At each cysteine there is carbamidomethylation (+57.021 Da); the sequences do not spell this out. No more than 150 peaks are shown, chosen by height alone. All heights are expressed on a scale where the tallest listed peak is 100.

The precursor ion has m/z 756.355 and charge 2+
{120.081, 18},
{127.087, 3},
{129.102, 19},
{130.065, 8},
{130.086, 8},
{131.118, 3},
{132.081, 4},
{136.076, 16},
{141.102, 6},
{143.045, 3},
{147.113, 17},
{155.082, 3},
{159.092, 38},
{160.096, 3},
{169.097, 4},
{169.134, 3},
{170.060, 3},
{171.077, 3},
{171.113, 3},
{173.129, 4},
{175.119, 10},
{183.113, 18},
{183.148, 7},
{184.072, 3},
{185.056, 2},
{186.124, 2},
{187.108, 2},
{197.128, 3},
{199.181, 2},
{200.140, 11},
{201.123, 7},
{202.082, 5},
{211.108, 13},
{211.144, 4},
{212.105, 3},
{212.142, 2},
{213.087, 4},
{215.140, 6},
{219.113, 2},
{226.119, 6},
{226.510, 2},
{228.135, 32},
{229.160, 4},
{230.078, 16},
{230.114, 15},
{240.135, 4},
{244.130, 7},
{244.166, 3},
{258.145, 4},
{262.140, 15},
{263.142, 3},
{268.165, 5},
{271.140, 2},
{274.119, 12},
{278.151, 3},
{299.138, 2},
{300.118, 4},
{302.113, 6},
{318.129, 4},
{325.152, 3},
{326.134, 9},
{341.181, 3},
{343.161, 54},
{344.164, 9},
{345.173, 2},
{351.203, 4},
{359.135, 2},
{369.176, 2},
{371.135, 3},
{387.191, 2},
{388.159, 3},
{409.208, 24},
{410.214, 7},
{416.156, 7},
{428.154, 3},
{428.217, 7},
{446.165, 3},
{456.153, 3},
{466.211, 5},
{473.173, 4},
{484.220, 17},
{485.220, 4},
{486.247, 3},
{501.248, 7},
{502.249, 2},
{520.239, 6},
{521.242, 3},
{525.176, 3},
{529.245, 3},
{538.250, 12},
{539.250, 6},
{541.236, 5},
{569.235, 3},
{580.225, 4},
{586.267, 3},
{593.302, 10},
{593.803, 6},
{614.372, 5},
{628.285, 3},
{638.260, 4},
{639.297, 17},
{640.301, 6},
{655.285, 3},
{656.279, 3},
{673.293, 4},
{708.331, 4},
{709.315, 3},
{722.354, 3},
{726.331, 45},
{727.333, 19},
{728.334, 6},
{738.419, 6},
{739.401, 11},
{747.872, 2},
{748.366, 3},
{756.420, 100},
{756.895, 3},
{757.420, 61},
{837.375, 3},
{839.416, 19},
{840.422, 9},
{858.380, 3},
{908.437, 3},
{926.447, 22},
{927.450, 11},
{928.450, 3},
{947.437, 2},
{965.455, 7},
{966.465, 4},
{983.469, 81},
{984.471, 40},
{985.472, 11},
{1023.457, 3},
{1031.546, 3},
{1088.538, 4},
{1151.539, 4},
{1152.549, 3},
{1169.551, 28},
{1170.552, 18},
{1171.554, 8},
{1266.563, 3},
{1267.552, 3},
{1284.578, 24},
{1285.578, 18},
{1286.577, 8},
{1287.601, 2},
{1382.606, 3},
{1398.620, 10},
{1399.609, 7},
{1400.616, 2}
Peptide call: INDWGSISTEFDK
Confidence: high
Alternative assignments: nothing close
Modifications: none
Bonds covered: 12 of 12
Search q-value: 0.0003
Protein match: Eukaryotic translation initiation factor 3 subunit C (NIP1, A0ABP0CQI9)
Location: 114-126
Measured neutral mass: 1510.695 Da
Residues the ladder does not order: none
Labelled peaks: y1 = 147.113 | y2 = 262.140 | y3 = 409.208 | y4 = 538.250 | y5 = 639.297 | y6 = 726.331 | y7 = 839.416 | y8 = 926.447 | y9 = 983.469 | y10 = 1169.551 | y11 = 1284.578 | y12 = 1398.620 | b2 = 228.135 | b3 = 343.161 | b4 = 529.245 | b5 = 586.267 | b6 = 673.293 | y1-H2O = 129.102 | y1-NH3 = 130.086 | y2-H2O = 244.130 | y4-H2O = 520.239 | y8-H2O = 908.437 | y9-H2O = 965.455 | y10-H2O = 1151.539 | y11-H2O = 1266.563 | b2-NH3 = 211.108 | b3-H2O = 325.152 | b3-NH3 = 326.134 | b5-NH3 = 569.235 | b6-H2O = 655.285 | a2 = 200.140 | a4 = 501.248 | int. SI-CO = 173.129 | int. SI-H2O = 183.113 | int. SI = 201.123 | int. ND-CO = 202.082 | int. ND = 230.078 | int. GSI-H2O = 240.135 | int. GSI = 258.145 | int. DW-CO = 274.119 | int. STE-H2O = 300.118 | int. DW = 302.113 | int. STE = 318.129 | int. DWG = 359.135 | int. NDW = 416.156 | int. DWGS = 446.165 | immonium F = 120.081 | immonium W = 159.092 | immonium W isotope = 160.096 | y2 isotope = 263.142 | b3 isotope = 344.164 | y3 isotope = 410.214 | a4 isotope = 502.249 | y4-H2O isotope = 521.242 | y4 isotope = 539.250 | y5 isotope = 640.301 | y6 isotope = 727.333 | y6 2nd isotope = 728.334 | y7 isotope = 840.422 | y8 isotope = 927.450 | y8 2nd isotope = 928.450 | y9-H2O isotope = 966.465 | y9 isotope = 984.471 | y9 2nd isotope = 985.472 | y10-H2O isotope = 1152.549 | y10 isotope = 1170.552 | y10 2nd isotope = 1171.554 | y11 isotope = 1285.578 | y11 2nd isotope = 1286.577

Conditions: Taxon: Sporothrix sp. The protease here was trypsin. The instrument in this experiment was Orbitrap Exploris 480; ions were fragmented by HCD.